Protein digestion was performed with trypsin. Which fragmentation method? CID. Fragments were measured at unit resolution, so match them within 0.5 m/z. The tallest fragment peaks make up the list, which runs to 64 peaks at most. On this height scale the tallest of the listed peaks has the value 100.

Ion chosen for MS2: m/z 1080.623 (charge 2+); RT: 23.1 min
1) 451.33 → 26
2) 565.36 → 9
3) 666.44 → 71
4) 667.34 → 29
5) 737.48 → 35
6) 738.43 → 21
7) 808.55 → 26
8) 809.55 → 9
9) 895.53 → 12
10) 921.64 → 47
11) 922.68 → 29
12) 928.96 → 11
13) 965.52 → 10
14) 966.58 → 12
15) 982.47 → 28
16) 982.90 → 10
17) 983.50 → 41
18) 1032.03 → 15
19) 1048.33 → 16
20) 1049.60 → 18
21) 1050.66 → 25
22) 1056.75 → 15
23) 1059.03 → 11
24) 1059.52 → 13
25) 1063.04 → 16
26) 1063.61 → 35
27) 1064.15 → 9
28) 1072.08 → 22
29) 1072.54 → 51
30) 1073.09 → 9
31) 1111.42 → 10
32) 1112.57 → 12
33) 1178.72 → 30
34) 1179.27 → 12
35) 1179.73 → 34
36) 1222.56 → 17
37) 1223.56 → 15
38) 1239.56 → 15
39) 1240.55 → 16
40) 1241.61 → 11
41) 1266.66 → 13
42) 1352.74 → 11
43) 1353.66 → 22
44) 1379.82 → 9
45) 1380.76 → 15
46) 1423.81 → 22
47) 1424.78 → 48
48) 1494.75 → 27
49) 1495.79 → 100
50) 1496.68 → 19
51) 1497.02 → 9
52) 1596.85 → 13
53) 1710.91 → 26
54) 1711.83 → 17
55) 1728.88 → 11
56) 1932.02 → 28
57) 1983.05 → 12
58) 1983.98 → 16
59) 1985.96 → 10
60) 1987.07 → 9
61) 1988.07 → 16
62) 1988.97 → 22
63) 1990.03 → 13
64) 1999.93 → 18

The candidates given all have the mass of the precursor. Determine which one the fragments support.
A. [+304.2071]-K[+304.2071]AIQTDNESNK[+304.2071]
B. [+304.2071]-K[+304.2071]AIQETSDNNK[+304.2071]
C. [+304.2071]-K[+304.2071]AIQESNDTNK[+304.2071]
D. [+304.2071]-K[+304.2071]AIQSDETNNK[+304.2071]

It's C: [+304.2071]-K[+304.2071]AIQESNDTNK[+304.2071]. Per candidate, the matched b and y ions number 12 for A, 12 for B, 16 for C and 11 for D.

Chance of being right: 99%
Explained peaks:
y1: 451.33
y2: 565.36
y3: 666.44
y3 13C: 667.34
b1: 737.48
b1 13C: 738.43
b2: 808.55
b2 13C: 809.55
y5: 895.53
b3: 921.64
b3 13C: 922.68
y6-NH3: 965.52
y6: 982.47
b4: 1049.60
precursor-NH3²⁺: 1072.54
y7: 1111.42
b5: 1178.72
y8-NH3: 1222.56
y8-NH3 13C: 1223.56
y8: 1239.56
y9: 1352.74
b7: 1379.82
y10: 1423.81
b8: 1494.75